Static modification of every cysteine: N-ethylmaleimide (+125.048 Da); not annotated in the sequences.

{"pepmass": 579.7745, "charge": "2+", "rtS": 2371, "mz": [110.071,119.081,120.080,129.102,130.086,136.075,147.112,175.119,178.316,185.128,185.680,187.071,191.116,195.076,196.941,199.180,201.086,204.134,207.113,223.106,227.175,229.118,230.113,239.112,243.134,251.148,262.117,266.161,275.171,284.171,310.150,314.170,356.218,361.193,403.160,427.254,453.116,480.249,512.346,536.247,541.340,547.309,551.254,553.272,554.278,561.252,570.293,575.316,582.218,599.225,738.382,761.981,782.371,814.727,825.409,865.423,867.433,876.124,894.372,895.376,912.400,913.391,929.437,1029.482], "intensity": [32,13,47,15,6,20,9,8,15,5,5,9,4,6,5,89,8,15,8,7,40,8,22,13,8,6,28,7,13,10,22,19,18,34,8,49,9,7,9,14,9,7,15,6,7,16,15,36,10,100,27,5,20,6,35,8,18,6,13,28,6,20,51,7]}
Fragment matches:
147.112	y1
204.134	y2
275.171	y3
575.316	y6
738.382	y7
825.409	y8
187.071	b2
129.102	y1-H2O
130.086	y1-NH3
403.160	b4-H2O
120.080	F immonium
136.075	Y immonium
Top hit: EGFSYSNVAGK
Assignment confidence: high
Lower-ranked matches: -
Modified residues: none
Molecular formula: C51H75N13O18
Monoisotopic mass: 1157.5353 Da
Explained intensity: 21%
Protein match: BY PROTMAP: gi|472581792|gb|EMS19507.1| translation initiation factor eIF-4B [Rhodosporidium toruloides NP11] gi|647402528|emb|CDR48761.1| RHTO0S20e00826g1_1 [Rhodosporidium toruloides] (FGENESH: predicted gene_15.31, A0A0K3CMK3)
Residues: 475-485
Neutral mass: 1157.534 Da

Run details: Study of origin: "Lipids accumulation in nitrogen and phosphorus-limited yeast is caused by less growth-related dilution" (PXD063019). Species listed for the study: Yarrowia lipolytica and Rhodotorula toruloides. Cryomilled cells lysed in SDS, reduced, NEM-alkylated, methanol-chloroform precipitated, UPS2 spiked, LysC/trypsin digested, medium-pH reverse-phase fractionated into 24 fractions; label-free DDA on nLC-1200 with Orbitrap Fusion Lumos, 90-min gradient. Sample conditions: strain: IFO0880; material: cells; method: label-free data-dependent acquisition, Orbitrap Fusion Lumos. Proteolysis: trypsin. The data were collected using HCD fragmentation.